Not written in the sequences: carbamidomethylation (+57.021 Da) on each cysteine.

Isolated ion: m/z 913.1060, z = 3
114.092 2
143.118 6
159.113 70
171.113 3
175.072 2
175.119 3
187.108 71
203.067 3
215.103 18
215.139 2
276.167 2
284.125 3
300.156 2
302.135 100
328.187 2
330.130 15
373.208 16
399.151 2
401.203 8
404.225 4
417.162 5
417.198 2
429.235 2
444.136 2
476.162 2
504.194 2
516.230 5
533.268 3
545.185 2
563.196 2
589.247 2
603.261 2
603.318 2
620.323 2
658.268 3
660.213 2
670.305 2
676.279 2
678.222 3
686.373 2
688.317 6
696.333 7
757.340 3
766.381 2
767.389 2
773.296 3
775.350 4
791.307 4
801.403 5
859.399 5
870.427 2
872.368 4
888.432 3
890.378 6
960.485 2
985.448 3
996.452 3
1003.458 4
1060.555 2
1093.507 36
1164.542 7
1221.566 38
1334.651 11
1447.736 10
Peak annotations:
  175.12 y1
  276.17 y2
  404.23 y3
  533.27 y4
  696.33 y5
  859.40 y6
  996.45 y7
  1093.51 y8
  1164.54 y9
  1221.57 y10
  1334.65 y11
  1447.74 y12
  187.11 b2
  302.14 b3
  401.20 b4
  516.23 b5
  603.26 b6
  284.13 b3-H2O
  159.11 a2
  373.21 a4
  143.12 int IG-CO
  171.11 int IG
  175.07 int DS-CO
  203.07 int DS
  215.10 int VD
  328.19 int DLV
  330.13 int DVD
  417.16 int DVDS
  417.20 int STDL
  429.24 int TDLV
Best hit: SVDVDSN[Deamidated]GSTDLVLIGAPHYYEQTR (0.85); else SVDVDSNGSTDLVLIGAPHYYEQTR picked at isotope +1 (0.15)
Mods: deamidation on N7
Molecular formula: C118H181N31O44
Calculated monoisotopic mass: 2736.2879 Da
Mass error: +3.0 ppm
Matched intensity: 83%
Bonds covered: 17 of 24
Protein match: Integrin alpha-M (ITGAM, P11215)
Protein positions: 463-487
Neutral mass: 2736.296 Da
Stretches of unproven order: S1-V2, N7-V13

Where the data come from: The sample derives from Homo sapiens. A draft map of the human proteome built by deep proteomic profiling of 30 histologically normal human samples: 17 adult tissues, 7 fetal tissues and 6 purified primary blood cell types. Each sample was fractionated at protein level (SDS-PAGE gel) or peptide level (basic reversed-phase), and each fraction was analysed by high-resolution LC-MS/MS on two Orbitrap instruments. Dissociation method: HCD.